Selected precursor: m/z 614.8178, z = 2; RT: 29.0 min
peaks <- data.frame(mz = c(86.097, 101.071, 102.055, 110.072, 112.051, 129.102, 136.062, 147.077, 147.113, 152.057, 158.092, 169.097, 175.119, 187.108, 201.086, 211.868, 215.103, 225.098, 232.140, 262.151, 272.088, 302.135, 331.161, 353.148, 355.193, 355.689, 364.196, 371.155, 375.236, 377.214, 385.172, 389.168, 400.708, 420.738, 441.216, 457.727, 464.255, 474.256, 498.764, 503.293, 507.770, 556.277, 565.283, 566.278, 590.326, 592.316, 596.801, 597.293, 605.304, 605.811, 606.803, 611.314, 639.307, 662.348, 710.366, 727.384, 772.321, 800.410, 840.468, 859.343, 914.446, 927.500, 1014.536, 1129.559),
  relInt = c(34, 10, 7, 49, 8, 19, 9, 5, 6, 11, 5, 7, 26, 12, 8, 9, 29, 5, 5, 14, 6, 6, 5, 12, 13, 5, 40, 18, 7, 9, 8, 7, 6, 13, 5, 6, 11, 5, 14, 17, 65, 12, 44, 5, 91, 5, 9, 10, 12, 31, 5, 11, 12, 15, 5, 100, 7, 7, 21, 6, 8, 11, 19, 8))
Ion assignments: 175.119 [y1], 262.151 [y2], 375.236 [y3], 503.293 [y4], 590.326 [y5], 727.384 [y6], 364.196 [y6++], 840.468 [y7], 420.738 [y7++], 927.500 [y8], 464.255 [y8++], 1014.536 [y9], 507.770 [y9++], 1129.559 [y10], 565.283 [y10++], 215.103 [b2], 302.135 [b3], 389.168 [b4], 639.307 [b6], 158.092 [y1-NH3], 355.193 [y6-H2O++], 498.764 [y9-H2O++], 556.277 [y10-H2O++], 371.155 [b4-H2O], 187.108 [a2], 611.314 [a6], 605.811 [precursor-H2O++], 225.098 [internal-HS], 86.097 [Imm-L/I], 101.071 [Imm-Q], 110.072 [Imm-H]
Leading candidate: VN(deam)SSLHSQISR, probability 0.99
Elemental formula: C50H85N17O19 | Calculated mass: 1227.6208 Da | Share of listed intensity explained: 75% | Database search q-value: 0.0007 | Precursor neutral mass: 1227.621 Da | Stretches of unproven order: none

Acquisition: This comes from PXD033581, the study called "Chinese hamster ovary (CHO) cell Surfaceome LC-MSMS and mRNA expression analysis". Organism(s): Cricetulus griseus. The sample: strain: CHO cells; material: cells; extract: cell surface capture N-glycopeptides (biotin hydrazide, streptavidin, PNGaseF release). The digesting enzyme was trypsin. Instrument for these spectra: Q Exactive HF-X.